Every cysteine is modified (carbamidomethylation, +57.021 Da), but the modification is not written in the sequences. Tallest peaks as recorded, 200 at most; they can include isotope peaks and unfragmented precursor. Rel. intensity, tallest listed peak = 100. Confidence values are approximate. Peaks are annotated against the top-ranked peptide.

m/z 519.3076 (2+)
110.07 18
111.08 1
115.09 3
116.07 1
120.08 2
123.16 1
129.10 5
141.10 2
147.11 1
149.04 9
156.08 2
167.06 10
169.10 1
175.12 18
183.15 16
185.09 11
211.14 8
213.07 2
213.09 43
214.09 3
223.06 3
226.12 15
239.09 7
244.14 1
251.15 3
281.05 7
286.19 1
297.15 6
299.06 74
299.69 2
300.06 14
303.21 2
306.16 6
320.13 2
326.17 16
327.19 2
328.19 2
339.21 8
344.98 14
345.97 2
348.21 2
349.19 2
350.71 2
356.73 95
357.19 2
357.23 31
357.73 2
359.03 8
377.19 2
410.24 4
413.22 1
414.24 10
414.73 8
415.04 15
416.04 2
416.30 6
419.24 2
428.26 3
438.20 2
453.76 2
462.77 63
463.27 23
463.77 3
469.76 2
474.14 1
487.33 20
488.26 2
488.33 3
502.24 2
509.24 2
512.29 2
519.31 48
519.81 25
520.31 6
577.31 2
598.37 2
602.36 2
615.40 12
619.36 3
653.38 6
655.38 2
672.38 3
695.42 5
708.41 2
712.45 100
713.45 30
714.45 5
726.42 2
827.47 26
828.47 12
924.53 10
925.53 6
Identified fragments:
- 175.12: y(1)
- 303.21: y(2)
- 416.30: y(3)
- 487.33: y(4)
- 615.40: y(5)
- 712.45: y(6)
- 356.73: y(6)^2
- 827.47: y(7)
- 414.24: y(7)^2
- 924.53: y(8)
- 462.77: y(8)^2
- 211.14: b(2)
- 326.17: b(3)
- 286.19: y(2)-NH3
- 598.37: y(5)-NH3
- 299.69: y(5)-NH3^2
- 695.42: y(6)-NH3
- 348.21: y(6)-NH3^2
- 453.76: y(8)-H2O^2
- 183.15: a(2)
- 519.31: prec^2
- 185.09: internal-PD-CO
- 213.09: internal-PD
- 226.12: internal-PQ
- 297.15: internal-PQA
- 410.24: internal-PQAL
- 438.20: internal-PDPQ
- 509.24: internal-PDPQA
- 214.09: internal-PD+i
- 357.23: y(6)^2+i
- 357.73: y(6)^2+2i
- 463.27: y(8)^2+i
- 463.77: y(8)^2+2i
- 488.33: y(4)+i
- 519.81: prec^2+i
- 520.31: prec^2+2i
- 713.45: y(6)+i
- 714.45: y(6)+2i
- 925.53: y(8)+i
Assignment: LPDPQALKR [0.99]
Molecular formula: C46H80N14O13 | Monoisotopic mass: 1036.6029 Da | Precursor error: -2.2 ppm | Explained intensity: 70% | Bonds covered: 8 of 8 | Source protein: Progranulin (GRN, P28799) | Position in protein: 354-362 | Measured neutral mass: 1036.601 Da

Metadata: Organism(s): Homo sapiens. The peptide ions were fragmented by HCD.